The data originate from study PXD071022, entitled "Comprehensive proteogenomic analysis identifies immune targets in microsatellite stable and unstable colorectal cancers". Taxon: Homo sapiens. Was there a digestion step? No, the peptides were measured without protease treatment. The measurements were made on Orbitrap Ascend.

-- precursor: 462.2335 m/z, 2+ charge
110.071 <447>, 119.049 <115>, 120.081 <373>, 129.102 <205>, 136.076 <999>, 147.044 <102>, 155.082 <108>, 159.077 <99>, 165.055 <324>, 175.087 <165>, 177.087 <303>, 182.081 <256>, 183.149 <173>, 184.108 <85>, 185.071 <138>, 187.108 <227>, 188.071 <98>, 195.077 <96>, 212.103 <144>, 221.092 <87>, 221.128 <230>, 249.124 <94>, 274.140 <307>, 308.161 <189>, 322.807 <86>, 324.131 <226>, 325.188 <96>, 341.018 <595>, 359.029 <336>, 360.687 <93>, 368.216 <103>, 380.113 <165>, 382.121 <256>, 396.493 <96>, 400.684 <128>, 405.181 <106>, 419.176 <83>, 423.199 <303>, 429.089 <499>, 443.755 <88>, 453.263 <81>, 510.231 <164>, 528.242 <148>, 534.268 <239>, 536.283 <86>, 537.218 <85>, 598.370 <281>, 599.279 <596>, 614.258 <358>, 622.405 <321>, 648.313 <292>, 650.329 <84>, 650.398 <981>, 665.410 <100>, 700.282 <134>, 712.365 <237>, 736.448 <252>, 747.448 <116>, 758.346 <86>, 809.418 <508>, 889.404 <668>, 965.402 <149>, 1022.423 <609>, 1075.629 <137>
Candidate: NPLADHVSA [99%]
Calculated mass: 922.4508 Da | Error: +1.7 ppm | Explained intensity: 27% | Backbone bonds with an ion: 6 of 8 | Taxon: Homo sapiens | Order not fixed by the main ion series: D5-H6, S8-A9
Fragment annotation: 110.071 H immonium | 159.077 y2-H2O | 177.087 y2 | 184.108 a2 | 195.077 b2-NH3 | 212.103 b2 | 308.161 b3-NH3 | 324.131 int ADH | 325.188 b3 | 423.199 int ADHV | 510.231 y5-H2O | 528.242 y5 | 534.268 int PLADH | 599.279 y6 | 648.313 b6 | 712.365 y7 | 809.418 y8